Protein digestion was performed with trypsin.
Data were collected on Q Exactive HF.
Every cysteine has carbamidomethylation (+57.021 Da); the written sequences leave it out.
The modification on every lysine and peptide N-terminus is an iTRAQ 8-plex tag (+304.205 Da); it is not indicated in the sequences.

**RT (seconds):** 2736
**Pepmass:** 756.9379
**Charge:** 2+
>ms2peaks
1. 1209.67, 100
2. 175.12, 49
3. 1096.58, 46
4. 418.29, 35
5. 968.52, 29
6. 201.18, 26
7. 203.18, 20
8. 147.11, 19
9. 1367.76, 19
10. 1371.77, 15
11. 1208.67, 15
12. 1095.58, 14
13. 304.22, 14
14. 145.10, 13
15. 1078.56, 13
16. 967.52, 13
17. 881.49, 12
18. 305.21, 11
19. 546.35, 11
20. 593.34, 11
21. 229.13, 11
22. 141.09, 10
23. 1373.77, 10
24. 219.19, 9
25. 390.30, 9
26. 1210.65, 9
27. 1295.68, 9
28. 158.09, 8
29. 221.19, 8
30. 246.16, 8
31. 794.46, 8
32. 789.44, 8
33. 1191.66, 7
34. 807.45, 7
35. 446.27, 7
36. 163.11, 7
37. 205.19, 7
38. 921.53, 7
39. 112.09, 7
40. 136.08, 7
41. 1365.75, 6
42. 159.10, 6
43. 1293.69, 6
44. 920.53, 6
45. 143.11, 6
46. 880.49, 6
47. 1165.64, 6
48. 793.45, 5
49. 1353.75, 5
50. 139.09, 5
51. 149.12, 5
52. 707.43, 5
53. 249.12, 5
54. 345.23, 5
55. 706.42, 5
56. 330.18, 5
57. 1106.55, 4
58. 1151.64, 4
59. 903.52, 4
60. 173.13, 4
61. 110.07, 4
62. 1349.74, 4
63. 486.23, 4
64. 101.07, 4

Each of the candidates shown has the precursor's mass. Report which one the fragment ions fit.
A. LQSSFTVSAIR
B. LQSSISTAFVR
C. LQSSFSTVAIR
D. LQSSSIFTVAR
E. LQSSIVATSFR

It's D: LQSSSIFTVAR. The counts of b and y ions that match are 9 for A, 9 for B, 7 for C, 14 for D and 7 for E.

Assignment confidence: near certain
Peak identities:
mz,ion
101.07,Q immonium
112.09,R-NH3 immonium
158.09,y1-NH3
175.12,y1
229.13,y2-NH3
246.16,y2
345.23,y3
390.30,a1
418.29,b1
446.27,y4
546.35,b2
593.34,y5
706.42,y6
789.44,b5-H2O
793.45,y7
807.45,b5
880.49,y8
903.52,b6-NH3
920.53,b6
921.53,b6 M+1
967.52,y9
1078.56,y10-NH3
1095.58,y10
1151.64,b8-NH3